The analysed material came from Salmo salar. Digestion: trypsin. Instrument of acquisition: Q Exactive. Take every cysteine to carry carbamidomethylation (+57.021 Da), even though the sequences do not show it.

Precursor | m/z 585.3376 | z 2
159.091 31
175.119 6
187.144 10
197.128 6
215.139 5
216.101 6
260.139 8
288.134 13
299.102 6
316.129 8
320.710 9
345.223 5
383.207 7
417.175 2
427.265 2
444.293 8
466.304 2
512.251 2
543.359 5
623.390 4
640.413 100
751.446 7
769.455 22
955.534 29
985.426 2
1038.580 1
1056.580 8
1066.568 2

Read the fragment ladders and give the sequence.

Precursor record: m/z 585.3376 | charge 2+ | neutral mass 1168.661 Da.

From a start of water plus a proton (19.018), the y ions read from the C-terminal end:
y1 175.119: +156.101 = R
y3 345.223: +170.104 = a gap, perhaps A + V, or G + L/I
y4 444.293: +99.070 = V
y5 543.359: +99.066 = V
y6 640.413: +97.054 = P
y7 769.455: +129.042 = E
y8 955.534: +186.079 = W
y9 1056.580: +101.046 = T
The whole peptide (MH+) lies 113.09 above the last y ion, matching L/I

Putting the steps together: LTWEPVV[170.104 Da]R. This is not a full sequence. I and L are not distinguished.

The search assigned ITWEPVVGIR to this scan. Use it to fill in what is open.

GI accounts for the 170.104 gap (calc. 170.106).
Calculated mass 1168.660 Da; observed 1168.661 Da.

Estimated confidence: almost certain
Interpreted peaks: 159.09 imm(W), 175.12 y1, 187.14 a2, 197.13 b2-H2O, 215.14 b2, 260.14 internal TW-CO, 288.13 internal TW, 316.13 internal WE, 320.71 y6++, 345.22 y3, 383.21 b3-H2O, 417.18 internal TWE, 427.27 y4-NH3, 444.29 y4, 466.30 internal PVVGI, 512.25 b4-H2O, 543.36 y5, 623.39 y6-NH3, 640.41 y6, 751.45 y7-H2O, 769.46 y7, 955.53 y8, 1038.58 y9-H2O, 1056.58 y9